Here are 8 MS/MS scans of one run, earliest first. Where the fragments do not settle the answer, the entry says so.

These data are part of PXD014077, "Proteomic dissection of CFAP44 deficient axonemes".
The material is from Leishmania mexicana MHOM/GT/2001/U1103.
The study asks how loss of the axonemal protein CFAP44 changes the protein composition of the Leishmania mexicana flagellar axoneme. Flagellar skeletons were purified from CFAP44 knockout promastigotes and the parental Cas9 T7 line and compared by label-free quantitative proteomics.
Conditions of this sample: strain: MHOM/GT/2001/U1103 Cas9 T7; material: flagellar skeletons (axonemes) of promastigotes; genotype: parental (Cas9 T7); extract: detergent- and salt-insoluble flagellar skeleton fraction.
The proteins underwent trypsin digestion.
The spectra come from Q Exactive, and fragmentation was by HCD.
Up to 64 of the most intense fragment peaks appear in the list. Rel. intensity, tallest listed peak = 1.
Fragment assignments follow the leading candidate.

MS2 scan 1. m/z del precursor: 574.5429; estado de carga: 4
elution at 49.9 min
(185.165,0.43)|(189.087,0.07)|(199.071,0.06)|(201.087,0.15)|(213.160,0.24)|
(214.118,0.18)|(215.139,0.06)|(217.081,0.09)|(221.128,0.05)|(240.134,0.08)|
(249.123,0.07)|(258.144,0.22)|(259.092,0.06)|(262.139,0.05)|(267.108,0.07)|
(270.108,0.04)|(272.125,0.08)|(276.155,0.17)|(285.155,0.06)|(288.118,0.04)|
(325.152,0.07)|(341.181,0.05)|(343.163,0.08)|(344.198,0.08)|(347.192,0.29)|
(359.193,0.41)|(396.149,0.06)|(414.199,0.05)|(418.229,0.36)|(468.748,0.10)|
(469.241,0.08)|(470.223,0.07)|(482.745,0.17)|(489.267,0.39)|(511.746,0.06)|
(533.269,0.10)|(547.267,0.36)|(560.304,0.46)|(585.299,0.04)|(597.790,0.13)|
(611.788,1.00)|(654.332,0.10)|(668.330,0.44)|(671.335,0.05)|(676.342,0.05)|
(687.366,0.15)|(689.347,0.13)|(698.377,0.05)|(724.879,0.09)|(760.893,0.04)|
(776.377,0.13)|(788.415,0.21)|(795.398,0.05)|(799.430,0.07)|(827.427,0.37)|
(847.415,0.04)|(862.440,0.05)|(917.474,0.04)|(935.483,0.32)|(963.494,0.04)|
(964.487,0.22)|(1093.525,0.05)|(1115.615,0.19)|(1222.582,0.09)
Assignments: 276.155 y2, 347.192 y3, 418.229 y4, 489.267 y5, 560.304 y6, 689.347 y7, 776.377 y8, 847.415 y9, 201.087 b2, 585.299 b5, 698.377 b6, 827.427 b7, 964.487 b8, 482.745 b8²⁺, 1093.525 b9, 547.267 b9²⁺, 611.788 b10²⁺, 668.330 b11²⁺, 724.879 b12²⁺, 258.144 y2-H2O, 671.335 y7-H2O, 341.181 b6-NH3²⁺, 795.398 b14-NH3²⁺, 799.430 a7, 189.087 internal SE-CO, 199.071 internal SE-H2O, 214.118 internal AAA, 217.081 internal SE, 259.092 internal EE, 267.108 internal EH, 270.108 internal ASE-H2O, 272.125 internal EAA, 285.155 internal AAAA, 288.118 internal ASE, 343.163 internal EAAA, 396.149 internal EHE
Candidate: AELDRLEHEELLASEAAAAEK
Reliability: 99%
Not ruled out: none close
Looks chimeric with: VLFTLSQPDK/2 at m/z 574.32, with 213.160 b2, 262.139 y2, 359.193 y3, 687.366 y6, 788.415 y7, 935.483 y8

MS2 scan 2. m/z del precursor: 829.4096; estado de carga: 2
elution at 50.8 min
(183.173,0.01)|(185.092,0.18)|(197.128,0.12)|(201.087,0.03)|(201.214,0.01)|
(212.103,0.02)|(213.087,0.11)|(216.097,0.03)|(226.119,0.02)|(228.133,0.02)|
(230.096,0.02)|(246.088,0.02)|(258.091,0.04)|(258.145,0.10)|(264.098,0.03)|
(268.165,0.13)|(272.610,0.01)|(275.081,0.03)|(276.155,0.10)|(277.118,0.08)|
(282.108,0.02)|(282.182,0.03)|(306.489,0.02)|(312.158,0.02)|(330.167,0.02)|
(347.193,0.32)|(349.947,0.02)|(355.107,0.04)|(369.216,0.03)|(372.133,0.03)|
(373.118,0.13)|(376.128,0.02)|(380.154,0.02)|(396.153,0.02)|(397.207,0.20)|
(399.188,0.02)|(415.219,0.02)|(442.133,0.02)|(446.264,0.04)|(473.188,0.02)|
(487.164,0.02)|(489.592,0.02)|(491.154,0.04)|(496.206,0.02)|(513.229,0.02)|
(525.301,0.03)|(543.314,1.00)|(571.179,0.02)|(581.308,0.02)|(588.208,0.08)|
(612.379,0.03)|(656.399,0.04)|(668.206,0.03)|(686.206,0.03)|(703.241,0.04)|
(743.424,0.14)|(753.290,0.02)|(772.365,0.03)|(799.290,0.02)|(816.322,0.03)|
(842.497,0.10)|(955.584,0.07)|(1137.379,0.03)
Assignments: 276.155 y2, 347.193 y3, 446.264 y4, 543.314 y5, 656.399 y6, 743.424 y7, 842.497 y8, 955.584 y9, 213.087 b2, 373.118 b3, 487.164 b4, 588.208 b5, 703.241 b6, 816.322 b7, 258.145 y2-H2O, 330.167 y3-NH3, 525.301 y5-H2O, 355.107 b3-H2O, 571.179 b5-NH3, 686.206 b6-NH3, 799.290 b7-NH3, 185.092 a2, 197.128 internal PV, 201.087 internal AE, 216.097 internal NT, 230.096 internal PC(cam)-CO, 258.091 internal PC(cam), 268.165 internal PVA, 275.081 internal C(cam)N, 372.133 internal PC(cam)N, 376.128 internal C(cam)NT, 397.207 internal PVAE, 415.219 internal DLVS, 491.154 internal C(cam)NTD
Candidate: DPC(cam)NTDLVSIPVAEK
Reliability: 99%
Not ruled out: none close

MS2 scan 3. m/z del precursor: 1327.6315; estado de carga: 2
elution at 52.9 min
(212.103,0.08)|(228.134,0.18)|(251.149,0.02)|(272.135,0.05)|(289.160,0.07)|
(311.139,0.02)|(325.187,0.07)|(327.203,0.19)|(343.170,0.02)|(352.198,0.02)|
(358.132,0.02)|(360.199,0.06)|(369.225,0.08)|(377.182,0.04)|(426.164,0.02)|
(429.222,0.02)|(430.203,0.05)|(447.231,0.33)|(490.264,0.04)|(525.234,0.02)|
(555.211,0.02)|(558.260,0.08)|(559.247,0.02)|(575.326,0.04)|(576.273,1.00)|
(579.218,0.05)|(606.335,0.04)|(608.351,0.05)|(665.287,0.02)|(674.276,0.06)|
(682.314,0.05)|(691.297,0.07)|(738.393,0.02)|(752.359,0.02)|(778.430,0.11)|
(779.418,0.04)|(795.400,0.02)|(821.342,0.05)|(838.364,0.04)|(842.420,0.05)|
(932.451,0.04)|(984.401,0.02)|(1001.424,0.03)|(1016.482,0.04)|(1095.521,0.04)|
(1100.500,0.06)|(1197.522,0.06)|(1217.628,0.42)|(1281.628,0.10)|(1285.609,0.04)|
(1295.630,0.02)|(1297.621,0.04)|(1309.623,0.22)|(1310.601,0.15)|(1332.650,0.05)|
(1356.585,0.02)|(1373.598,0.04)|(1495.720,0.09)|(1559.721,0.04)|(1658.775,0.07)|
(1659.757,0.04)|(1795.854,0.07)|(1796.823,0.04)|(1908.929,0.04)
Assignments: 369.225 y3, 608.351 y6, 842.420 y8, 1281.628 y12, 1559.721 y14, 358.132 b4, 682.314 b7, 795.400 b8, 932.451 b9, 1095.521 b10, 1373.598 b12, 352.198 y3-NH3, 1217.628 y12-CH4SO, 1332.650 y13-CH4SO, 1495.720 y14-CH4SO, 1658.775 y15-CH4SO, 1908.929 y17-CH4SO, 665.287 b7-NH3, 1356.585 b12-NH3
Candidate: NAGDPNILHYYDPNIDSM(ox)PAAPPR
Reliability: 90%
Not ruled out: none close

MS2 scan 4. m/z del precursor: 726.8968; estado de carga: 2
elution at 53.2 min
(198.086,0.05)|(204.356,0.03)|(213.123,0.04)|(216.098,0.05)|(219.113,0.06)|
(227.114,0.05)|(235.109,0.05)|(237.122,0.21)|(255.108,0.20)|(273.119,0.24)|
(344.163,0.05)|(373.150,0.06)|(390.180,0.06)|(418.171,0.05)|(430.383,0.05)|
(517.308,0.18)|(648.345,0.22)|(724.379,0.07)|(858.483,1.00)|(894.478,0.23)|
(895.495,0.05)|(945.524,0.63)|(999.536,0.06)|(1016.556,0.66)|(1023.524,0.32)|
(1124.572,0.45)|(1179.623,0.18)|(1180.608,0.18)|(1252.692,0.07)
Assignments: 724.379 y5, 894.478 y7, 1023.524 y8, 1124.572 y9, 1252.692 y10
Candidate: TVKTEGLYSLWR
Reliability: 90%
Not ruled out: none close
Looks chimeric with: GNTYASPIMSIAAR/2 at m/z 726.37, with 273.119 b3, 517.308 y5, 648.345 y6, 858.483 y8, 945.524 y9, 1016.556 y10, 1179.623 y11

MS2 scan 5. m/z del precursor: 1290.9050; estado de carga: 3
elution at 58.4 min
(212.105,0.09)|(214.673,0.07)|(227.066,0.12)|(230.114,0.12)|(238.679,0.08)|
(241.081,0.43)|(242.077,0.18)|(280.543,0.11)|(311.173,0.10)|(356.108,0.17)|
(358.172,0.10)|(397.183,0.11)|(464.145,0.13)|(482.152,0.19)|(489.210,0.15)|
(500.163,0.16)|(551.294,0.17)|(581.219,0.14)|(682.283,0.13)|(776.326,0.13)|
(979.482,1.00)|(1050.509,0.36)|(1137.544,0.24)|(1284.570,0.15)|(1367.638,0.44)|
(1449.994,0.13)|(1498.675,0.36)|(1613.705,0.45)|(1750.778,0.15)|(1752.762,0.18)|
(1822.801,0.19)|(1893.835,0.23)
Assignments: 551.294 y4, 979.482 y8, 1050.509 y9, 1137.544 y10, 1367.638 y12, 1498.675 y13, 1613.705 y14, 1750.778 y15, 241.081 b2-H2O, 356.108 b3-H2O, 500.163 b5-H2O, 230.114 internal TQ, 358.172 internal GATQ
Candidate: EEDGSVGATQMSIGLTDTADAAHDMTESAPTTEVYNR
Reliability: 60%
Not ruled out: none close

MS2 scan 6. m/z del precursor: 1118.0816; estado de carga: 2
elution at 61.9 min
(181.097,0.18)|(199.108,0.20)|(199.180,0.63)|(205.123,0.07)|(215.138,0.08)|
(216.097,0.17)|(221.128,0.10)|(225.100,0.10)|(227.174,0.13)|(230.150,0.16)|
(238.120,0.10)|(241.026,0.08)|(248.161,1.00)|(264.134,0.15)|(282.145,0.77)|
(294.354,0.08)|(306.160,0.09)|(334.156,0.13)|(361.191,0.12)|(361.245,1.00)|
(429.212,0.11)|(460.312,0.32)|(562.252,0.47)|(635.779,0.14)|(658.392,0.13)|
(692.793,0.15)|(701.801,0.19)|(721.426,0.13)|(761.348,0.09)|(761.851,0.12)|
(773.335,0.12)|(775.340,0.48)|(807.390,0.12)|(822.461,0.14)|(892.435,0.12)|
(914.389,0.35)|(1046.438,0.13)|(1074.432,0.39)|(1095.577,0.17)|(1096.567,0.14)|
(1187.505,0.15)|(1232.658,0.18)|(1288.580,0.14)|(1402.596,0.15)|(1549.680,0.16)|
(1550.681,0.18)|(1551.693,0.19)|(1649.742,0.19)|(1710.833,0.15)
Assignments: 248.161 y2, 361.245 y3, 460.312 y4, 721.426 y6, 822.461 y7, 1095.577 y9, 1232.658 y10, 227.174 b2, 230.150 y2-H2O, 199.180 a2, 562.252 internal PTTFD
Candidate: LIPTTFDQSHC(cam)ITNFVLTK
Reliability: 90%
Not ruled out: none close

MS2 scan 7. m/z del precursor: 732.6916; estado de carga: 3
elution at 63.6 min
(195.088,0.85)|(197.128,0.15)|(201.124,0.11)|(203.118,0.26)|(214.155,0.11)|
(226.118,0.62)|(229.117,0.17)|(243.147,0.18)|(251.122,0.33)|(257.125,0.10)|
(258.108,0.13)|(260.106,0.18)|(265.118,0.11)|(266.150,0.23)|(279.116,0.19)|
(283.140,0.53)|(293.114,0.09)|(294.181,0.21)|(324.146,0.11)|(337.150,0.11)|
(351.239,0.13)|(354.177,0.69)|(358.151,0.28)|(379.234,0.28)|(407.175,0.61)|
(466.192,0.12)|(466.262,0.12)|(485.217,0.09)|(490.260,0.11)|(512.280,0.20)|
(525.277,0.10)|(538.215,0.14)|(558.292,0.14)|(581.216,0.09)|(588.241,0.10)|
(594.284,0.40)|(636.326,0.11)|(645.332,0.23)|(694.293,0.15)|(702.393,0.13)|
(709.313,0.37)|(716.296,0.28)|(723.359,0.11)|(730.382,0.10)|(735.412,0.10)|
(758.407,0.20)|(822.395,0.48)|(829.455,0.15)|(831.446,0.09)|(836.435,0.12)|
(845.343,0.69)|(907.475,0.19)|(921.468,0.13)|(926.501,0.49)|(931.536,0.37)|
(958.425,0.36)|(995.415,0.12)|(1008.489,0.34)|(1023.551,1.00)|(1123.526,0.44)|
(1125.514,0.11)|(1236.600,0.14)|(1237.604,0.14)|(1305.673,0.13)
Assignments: 294.181 y2, 558.292 y4, 758.407 y6, 926.501 y8, 1023.551 y9, 512.280 y9²⁺, 1305.673 y12, 279.116 b2, 407.175 b3, 538.215 b4, 251.122 a2, 266.150 internal PPA, 283.140 internal QPG, 354.177 internal PQQ, 379.234 internal PPAI, 466.262 internal PPAIS, 485.217 internal QMPQ
Candidate: FMQMPQQPGQPPAISTYFK
Reliability: 99%
Not ruled out: none close

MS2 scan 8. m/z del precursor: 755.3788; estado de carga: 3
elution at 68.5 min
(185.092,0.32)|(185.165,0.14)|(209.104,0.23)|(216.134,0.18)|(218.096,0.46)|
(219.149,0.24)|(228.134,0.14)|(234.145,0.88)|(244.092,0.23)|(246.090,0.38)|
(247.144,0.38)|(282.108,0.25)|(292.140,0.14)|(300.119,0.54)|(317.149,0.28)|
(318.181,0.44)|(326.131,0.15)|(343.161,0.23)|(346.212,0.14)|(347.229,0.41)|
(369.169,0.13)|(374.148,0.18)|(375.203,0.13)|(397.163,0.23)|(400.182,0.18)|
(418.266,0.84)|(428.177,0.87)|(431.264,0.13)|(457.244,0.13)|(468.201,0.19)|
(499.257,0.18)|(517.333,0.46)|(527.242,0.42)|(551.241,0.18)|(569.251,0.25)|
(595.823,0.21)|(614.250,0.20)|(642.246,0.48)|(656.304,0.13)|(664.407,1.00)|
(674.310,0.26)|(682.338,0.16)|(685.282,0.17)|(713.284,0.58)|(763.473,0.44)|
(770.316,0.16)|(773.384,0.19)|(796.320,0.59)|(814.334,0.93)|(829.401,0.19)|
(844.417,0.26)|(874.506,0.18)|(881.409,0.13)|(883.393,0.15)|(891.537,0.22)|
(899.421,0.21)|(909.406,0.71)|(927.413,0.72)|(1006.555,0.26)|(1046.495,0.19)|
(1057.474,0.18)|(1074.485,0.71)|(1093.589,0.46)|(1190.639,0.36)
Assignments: 234.145 y2, 347.229 y3, 418.266 y4, 517.333 y5, 664.407 y6, 763.473 y7, 891.537 y8, 1006.555 y9, 1093.589 y10, 1190.639 y11, 595.823 y11²⁺, 246.090 b2, 374.148 b4, 642.246 b6, 713.284 b7, 814.334 b8, 927.413 b9, 1074.485 b10, 216.134 y2-H2O, 874.506 y8-NH3, 796.320 b8-H2O, 909.406 b9-H2O, 218.096 a2, 614.250 a6, 899.421 a9, 1046.495 a10, 185.092 internal PS, 209.104 internal HA, 219.149 internal VF-CO, 228.134 internal QV, 244.092 internal DQ, 247.144 internal VF, 282.108 internal PSD-H2O, 300.119 internal PSD, 318.181 internal FVA, 326.131 internal GMH, 343.161 internal DQV, 346.212 internal VFV, 375.203 internal QVF, 397.163 internal AGMH, 428.177 internal PSDQ, 431.264 internal FVAL, 527.242 internal PSDQV, 674.310 internal PSDQVF
Candidate: NMAGMHATLFPSDQVFVALSK
Reliability: 99%
Not ruled out: none close